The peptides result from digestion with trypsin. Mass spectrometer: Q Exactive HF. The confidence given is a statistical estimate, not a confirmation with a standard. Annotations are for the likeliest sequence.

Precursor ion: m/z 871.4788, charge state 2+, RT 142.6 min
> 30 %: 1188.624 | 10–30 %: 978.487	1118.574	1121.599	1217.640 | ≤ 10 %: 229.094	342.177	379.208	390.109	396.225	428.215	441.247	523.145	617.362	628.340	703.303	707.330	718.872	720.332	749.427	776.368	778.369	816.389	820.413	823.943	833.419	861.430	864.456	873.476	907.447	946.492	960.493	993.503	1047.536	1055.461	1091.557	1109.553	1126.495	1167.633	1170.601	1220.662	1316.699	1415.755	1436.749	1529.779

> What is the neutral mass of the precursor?
The neutral mass is 1740.943 Da, from (m/z − 1.00728) × 2.

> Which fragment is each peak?
int. NGG 229.094
int. NGGL 342.177
b5 441.247
y7 707.330
y8 820.413
y9 907.447
y10 978.487
y11 1091.557
y12-H2O 1170.601
y12 1188.624
y15 1415.755
y16 1529.779

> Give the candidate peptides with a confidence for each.
* IVNGGLPLASLSETAGSR [0.99]
Likely co-fragmented peptide: AGAEVVVASVEDTEIVR (2+), giving b5 428.215, y5 617.362, y7 861.430, y8 960.493, y9 1047.536, y10 1118.574, y11 1217.640, y12 1316.699